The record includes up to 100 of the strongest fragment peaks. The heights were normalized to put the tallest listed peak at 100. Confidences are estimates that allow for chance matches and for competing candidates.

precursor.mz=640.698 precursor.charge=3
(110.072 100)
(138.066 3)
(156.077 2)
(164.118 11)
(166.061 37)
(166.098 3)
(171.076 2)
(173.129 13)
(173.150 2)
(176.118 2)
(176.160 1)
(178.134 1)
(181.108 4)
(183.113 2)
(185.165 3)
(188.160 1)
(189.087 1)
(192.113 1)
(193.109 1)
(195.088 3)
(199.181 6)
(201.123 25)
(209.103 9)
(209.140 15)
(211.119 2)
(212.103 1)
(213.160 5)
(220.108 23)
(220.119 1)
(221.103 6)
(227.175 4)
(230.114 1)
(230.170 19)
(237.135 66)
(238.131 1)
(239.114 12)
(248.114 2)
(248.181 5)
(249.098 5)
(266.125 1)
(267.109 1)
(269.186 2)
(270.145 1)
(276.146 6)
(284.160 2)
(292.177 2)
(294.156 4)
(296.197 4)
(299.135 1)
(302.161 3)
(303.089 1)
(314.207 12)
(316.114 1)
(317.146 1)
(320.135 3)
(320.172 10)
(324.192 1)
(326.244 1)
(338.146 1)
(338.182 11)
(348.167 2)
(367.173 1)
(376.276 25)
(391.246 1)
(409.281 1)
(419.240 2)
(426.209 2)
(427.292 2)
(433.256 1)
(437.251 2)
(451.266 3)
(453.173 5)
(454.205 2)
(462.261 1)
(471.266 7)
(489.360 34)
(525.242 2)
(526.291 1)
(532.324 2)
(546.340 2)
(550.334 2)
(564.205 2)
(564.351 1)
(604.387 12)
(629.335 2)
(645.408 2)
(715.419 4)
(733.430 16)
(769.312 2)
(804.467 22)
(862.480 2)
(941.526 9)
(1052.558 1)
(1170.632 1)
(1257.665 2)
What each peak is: y1 +K[TMT6plex] at 376.276, y2 +I at 489.360, y3 +D at 604.387, y4 +E at 733.430, y5 +A at 804.467, y6 +H at 941.526, y6^2 at 471.266, y8 +TQ at 1170.632, y9 +S at 1257.665, y9^2 at 629.335, b2 +VH at 237.135, b3 +T at 338.182, b4 +V at 437.251, b5 +L at 550.334, y4-H2O at 715.419, y6-H2O^2 at 462.261, y7-NH3 at 1052.558, y7-H2O^2 at 526.291, b3-H2O at 320.172, b4-H2O at 419.240, b5-H2O at 532.324, b6-H2O at 645.408, a2 at 209.140, int. ST-H2O at 171.076, int. TV-CO at 173.129, int. HA-CO at 181.108, int. TV-H2O at 183.113, int. VL-CO at 185.165, int. ST at 189.087, int. LI-CO at 199.181, int. TV at 201.123, int. HA at 209.103, int. HT-CO at 211.119, int. TQ-H2O at 212.103, int. VL at 213.160, int. HT-H2O at 221.103, int. LI at 227.175, int. TQ at 230.114, int. QH-CO at 238.131, int. HT at 239.114, int. QH at 266.125, int. TVL-H2O at 296.197, int. STQ-H2O at 299.135, int. TVL at 314.207, int. AED at 316.114, int. STQ at 317.146, int. HAE-H2O at 320.135, int. VLI at 326.244, int. HAE at 338.146, int. TQH at 367.173, int. TVLI at 427.292, int. HTVL at 451.266, int. HAED at 453.173, int. STQH at 454.205, immonium H at 110.072, whole tag at 230.170
First choice: VHTVLISTQHAEDIK[TMT6plex]
Estimated confidence: almost certain, 99%
Mods: a TMT 6/10/11-plex tag on K15; Molecular formula: C82[13C]4H143N22[15N]O26; Theoretical neutral mass: 1919.0679 Da; Intensity explained: 78%; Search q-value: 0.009; Residues whose order the peaks leave open: V1-H2, T8-Q9

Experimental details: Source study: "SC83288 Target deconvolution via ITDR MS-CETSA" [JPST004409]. The sample was obtained from Plasmodium falciparum. Live parasite cells treated with SC83288 dose series or DMSO, heat challenged, soluble proteins digested, TMT labelled (DMSO TMT131, highest dose TMT126), pooled, high-pH reversed-phase fractionated into 20 fractions, analysed on Q Exactive. Proteolysis was carried out with trypsin. The mass spectrometer used was Q Exactive, with HCD as the fragmentation method.